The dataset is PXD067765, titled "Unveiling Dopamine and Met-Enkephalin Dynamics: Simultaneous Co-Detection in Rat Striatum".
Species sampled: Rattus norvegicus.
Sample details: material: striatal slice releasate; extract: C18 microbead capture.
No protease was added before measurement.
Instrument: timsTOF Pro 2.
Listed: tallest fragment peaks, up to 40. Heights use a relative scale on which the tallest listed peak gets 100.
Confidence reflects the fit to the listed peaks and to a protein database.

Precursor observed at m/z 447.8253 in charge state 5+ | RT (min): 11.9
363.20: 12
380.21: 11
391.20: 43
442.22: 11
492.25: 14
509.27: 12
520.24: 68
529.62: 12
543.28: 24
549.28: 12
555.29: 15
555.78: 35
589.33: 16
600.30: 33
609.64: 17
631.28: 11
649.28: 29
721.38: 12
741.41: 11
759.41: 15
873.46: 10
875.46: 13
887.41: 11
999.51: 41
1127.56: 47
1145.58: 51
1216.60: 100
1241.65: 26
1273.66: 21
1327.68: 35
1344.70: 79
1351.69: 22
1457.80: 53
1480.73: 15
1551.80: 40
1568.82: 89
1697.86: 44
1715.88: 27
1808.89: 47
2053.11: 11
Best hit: SRFEEEIKAEQEERKKQA
Match confidence: probable, 90%
Alternatives: -
Mods: none; Chemical formula: C94H155N29O34; Mass error: -17.4 ppm; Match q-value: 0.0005; From protein: EF-hand domain-containing protein D2 (Efhd2, Q4FZY0); Protein positions: 204-221; Organism: Rattus norvegicus; Measured neutral mass: 2234.090 Da; Stretches of unproven order: S1-F3, E10-E12, E13-A18
Ion assignments: y10 at 1216.60 | y13-H2O at 1568.82 | y11 at 1344.70 | b4 at 520.24 | y12 at 1457.80 | y9 at 1145.58 | y9-H2O at 1127.56 | y14-H2O at 1697.86 | b3 at 391.20 | y8-NH3 at 999.51 | y11-NH3 at 1327.68 | y10-NH3(2+) at 600.30 | b5 at 649.28 | y14 at 1715.88 | EERK internal at 543.28 | a4 at 492.25 | a3 at 363.20 | y13(3+) at 529.62 | y6(2+) at 380.21 | b5-H2O at 631.28